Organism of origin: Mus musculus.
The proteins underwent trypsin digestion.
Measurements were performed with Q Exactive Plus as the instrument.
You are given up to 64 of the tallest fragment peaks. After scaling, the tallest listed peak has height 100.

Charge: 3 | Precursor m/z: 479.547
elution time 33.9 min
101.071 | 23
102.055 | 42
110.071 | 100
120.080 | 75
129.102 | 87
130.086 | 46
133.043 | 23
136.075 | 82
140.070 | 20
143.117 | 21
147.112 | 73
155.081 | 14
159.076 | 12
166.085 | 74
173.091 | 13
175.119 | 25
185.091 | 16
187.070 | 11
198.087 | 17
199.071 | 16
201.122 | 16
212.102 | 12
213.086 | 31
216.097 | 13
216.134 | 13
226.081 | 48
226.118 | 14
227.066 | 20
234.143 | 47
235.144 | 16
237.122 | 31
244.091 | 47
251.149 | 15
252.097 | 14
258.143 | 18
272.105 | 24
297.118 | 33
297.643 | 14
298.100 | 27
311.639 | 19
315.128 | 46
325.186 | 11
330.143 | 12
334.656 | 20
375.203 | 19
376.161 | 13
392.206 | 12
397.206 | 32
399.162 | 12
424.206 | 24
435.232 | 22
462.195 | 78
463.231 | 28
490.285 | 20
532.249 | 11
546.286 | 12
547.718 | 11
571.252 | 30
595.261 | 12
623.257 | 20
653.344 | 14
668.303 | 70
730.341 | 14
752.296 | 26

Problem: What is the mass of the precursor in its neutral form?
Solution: In daltons, 1435.619, from (m/z − 1.00728) × 3.

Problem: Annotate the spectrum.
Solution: 147.11 (y1) | 234.14 (y2) | 397.21 (y3) | 571.25 (y4) | 668.30 (y5) | 334.66 (y5++) | 547.72 (y8++) | 129.10 (y1-H2O) | 130.09 (y1-NH3) | 216.13 (y2-H2O) | 595.26 (y9-H2O++) | 212.10 (b2-H2O) | 213.09 (b2-NH3) | 325.19 (b3-H2O) | 463.23 (b4-NH3) | 623.26 (b5-NH3) | 311.64 (b5-H2O++) | 752.30 (b6-NH3) | 376.16 (b6-H2O++) | 101.07 (a1) | 102.06 (Imm-E) | 110.07 (Imm-H) | 133.04 (Imm-C(cam)) | 136.08 (Imm-Y)

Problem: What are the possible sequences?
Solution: QTIHC[Carbamidomethyl]EPC[Propionamide]YSK
Certainty: 90%

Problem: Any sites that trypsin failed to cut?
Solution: No, none.